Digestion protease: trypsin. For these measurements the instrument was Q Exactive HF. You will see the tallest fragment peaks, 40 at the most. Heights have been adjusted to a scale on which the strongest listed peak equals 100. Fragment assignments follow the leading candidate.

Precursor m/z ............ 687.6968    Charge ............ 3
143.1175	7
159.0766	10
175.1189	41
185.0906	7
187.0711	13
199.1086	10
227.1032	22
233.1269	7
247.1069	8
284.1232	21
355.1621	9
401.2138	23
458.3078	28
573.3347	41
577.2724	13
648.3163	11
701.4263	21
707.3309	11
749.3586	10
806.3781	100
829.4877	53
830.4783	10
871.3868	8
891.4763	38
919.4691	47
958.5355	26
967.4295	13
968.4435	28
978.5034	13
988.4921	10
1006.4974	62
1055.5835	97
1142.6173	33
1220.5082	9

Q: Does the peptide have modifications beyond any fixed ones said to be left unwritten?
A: No, there is none to report.

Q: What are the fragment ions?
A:
| m/z | ion |
|---|---|
| 175.12 | y1 |
| 458.31 | y4 |
| 573.33 | y5 |
| 701.43 | y6 |
| 829.49 | y8 |
| 958.54 | y9 |
| 1055.58 | y10 |
| 1142.62 | y11 |
| 577.27 | b4 |
| 648.32 | b5 |
| 749.36 | b6 |
| 806.38 | b7 |
| 919.47 | b8 |
| 1006.50 | b9 |
| 988.49 | b9-H2O |
| 978.50 | a9 |
| 159.08 | int TG |
| 185.09 | int SP |
| 187.07 | int EG |
| 199.11 | int PE-CO |
| 227.10 | int PE |
| 284.12 | int PEG |
| 355.16 | int PEGA |

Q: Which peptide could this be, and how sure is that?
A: RYQEATGISPEGAKDVIAR
Estimated confidence: near certain

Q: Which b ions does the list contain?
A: b4, b5, b6, b7, b8 and b9.